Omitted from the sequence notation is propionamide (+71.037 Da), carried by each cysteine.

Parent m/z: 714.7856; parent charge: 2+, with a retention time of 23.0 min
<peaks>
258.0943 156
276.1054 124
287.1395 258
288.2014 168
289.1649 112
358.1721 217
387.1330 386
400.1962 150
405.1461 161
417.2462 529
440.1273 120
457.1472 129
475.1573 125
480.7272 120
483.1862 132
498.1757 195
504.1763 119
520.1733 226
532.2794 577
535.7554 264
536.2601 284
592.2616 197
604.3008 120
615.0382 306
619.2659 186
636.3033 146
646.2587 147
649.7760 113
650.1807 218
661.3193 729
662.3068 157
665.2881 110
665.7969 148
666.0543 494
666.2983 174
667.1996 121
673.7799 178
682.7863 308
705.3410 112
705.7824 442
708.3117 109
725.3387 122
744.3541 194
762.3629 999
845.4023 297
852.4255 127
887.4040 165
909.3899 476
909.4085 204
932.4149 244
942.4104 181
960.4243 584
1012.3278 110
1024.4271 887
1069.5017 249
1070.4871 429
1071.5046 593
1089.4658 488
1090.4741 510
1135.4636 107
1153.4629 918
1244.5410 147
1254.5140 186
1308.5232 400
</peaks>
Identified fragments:
288.2014  y2 +LR
417.2462  y3 +E
532.2794  y4 +D
661.3193  y5 +E
762.3629  y6 +T
909.3899  y7 +M[Oxidation]
1024.4271  y8 +D
1153.4629  y9 +E
1254.5140  y10 +T
276.1054  b2 +CT
405.1461  b3 +E
520.1733  b4 +D
667.1996  b5 +M[Oxidation]
1012.3278  b8 +TED
744.3541  y6-H2O
845.4023  y7-CH4SO
960.4243  y8-CH4SO
1089.4658  y9-CH4SO
1135.4636  y9-H2O
258.0943  b2-H2O
387.1330  b3-H2O
682.7863  parent-CH4SO 2+
705.7824  parent-H2O 2+
1090.4741  y9-CH4SO iso1
Proposed sequence: CTEDM[Oxidation]TEDELR
Est. probability: 99%
Modified residues: oxidation on M5; Molecular formula: C54H89N15O26S2; Precursor mass error: +1.5 ppm; Intensity explained: 55%; Cleavages seen: 9 of 10; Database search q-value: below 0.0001; Neutral mass: 1427.557 Da; Stretches of unproven order: L10-R11

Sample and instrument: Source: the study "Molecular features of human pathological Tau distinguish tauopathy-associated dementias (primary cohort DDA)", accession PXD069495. organism=Homo sapiens. Experimental condition: material: cerebral cortex; clinical group: chronic traumatic encephalopathy; extract: sarkosyl-insoluble fraction. Protein cleavage by trypsin. MS used: timsTOF Pro.